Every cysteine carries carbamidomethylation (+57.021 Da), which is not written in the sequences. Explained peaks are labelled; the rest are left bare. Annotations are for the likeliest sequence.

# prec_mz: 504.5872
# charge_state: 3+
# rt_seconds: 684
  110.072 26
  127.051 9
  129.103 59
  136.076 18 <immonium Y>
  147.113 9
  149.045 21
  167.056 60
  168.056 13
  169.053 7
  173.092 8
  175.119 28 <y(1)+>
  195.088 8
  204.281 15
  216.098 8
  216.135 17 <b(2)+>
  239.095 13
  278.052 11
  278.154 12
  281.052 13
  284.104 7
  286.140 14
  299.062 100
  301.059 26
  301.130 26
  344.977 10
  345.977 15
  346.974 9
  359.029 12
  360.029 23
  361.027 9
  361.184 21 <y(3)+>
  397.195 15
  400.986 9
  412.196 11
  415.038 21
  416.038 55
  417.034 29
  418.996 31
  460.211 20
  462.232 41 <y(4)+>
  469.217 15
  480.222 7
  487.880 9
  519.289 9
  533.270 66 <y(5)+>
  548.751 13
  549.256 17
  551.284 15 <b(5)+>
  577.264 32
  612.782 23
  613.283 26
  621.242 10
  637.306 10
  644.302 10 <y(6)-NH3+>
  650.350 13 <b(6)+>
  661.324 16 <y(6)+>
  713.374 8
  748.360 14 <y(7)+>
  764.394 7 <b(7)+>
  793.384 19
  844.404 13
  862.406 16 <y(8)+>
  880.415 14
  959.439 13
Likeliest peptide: SKATYVNSQATGER
Match confidence: 99%
Share of listed intensity explained: 22% | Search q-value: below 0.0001 | From protein: Probable JmjC domain-containing histone demethylation protein 2C (JMJD1C, Q15652) | Location: 658-671 | Neutral mass: 1510.740 Da

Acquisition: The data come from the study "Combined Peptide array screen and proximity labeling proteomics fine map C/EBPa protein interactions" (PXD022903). Organism: Homo sapiens. Sample conditions: strain: NB4; material: cells; extract: neutravidin pulldown of biotinylated proteins; method: BioID, label-free DDA, Q Exactive HF-X. The sample was digested using trypsin. The spectra were recorded with HCD fragmentation.